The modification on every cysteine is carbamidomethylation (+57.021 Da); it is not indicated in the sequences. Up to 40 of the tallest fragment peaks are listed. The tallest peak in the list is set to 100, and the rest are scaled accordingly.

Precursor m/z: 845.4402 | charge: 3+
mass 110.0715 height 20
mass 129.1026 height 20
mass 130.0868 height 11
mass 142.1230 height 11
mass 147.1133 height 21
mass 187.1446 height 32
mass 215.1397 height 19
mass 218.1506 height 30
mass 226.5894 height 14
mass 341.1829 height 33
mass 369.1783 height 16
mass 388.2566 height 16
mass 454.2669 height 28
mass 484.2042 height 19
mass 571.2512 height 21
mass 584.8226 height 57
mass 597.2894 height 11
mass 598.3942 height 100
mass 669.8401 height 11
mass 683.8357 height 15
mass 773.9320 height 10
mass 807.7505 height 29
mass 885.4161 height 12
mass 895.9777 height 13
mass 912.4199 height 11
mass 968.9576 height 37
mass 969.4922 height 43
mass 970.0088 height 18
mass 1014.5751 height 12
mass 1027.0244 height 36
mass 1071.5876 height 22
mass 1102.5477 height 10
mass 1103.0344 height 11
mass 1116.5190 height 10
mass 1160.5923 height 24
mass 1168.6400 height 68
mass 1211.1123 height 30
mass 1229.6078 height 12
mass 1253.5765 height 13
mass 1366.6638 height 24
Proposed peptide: ITN(-17.03)GLDFEDKLHPGGPFDPLGLAK, probability 75%
Neutral mass: 2533.299 Da
Ion assignments: 147.1133: y1, 218.1506: y2, 388.2566: y4, 598.3942: y6, 1071.5876: y11, 1168.6400: y12, 584.8226: y12++, 895.9777: y17++, 1027.0244: y19++, 1160.5923: y22++, 1211.1123: y23++, 215.1397: b2, 369.1783: b4, 597.2894: b6, 1116.5190: b10, 1229.6078: b11, 1366.6638: b12, 683.8357: b12++, 968.9576: b18++, 1102.5477: b21++, 129.1026: y1-H2O, 130.0868: y1-NH3, 187.1446: a2, 341.1829: a4, 571.2512: int(PGGPFD), 110.0715: imm(H)

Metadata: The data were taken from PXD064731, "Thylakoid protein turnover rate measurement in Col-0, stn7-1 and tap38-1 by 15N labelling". Biological source: Arabidopsis thaliana. Sample conditions: strain: Col-0; genotype: wild type; treatment: 15N metabolic labelling. Enzymatic digestion was performed using trypsin. The mass spectrometer used was Orbitrap Exploris 240, with HCD as the fragmentation method.